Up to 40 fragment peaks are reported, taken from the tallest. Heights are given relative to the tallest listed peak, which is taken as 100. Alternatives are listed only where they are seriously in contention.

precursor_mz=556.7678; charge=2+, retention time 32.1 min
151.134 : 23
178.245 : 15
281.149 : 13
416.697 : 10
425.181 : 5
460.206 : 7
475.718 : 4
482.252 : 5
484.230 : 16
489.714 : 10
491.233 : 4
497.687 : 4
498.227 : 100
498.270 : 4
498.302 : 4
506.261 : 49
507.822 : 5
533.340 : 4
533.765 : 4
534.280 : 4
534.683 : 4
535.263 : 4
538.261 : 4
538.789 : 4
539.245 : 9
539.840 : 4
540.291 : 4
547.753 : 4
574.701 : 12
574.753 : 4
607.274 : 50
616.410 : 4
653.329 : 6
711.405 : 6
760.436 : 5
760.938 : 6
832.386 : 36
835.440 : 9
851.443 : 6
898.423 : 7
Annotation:
- 281.15: y2 +YV
- 506.26: y4 +PQ
- 653.33: y5 +F
- 460.21: b4
- 607.27: b5 +F
- 832.39: b7 +PQ
- 416.70: b7^2+
- 498.23: b8^2+ +Y
- 489.71: b8-17^2+
First choice: HHANFPQYV (confidence 99%)
Modified residues: none; Chemical formula: C52H69N15O13; Precursor error: +1.0 ppm; Explained intensity: 59%; Bonds covered: 4 of 8; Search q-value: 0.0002

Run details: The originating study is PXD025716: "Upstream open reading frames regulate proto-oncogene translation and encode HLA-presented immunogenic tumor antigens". The sample under study is from Homo sapiens. Recorded for this sample: material: CD34-enriched hematopoietic progenitor cells from mobilized blood; clinical group: benign (no hematological malignancy); extract: HLA class I peptides (W6/32 immunoaffinity); method: nano-LC-MS/MS, Orbitrap Fusion Lumos, CID, positive. Undigested sample; no protease applied. The spectra were recorded with CID fragmentation.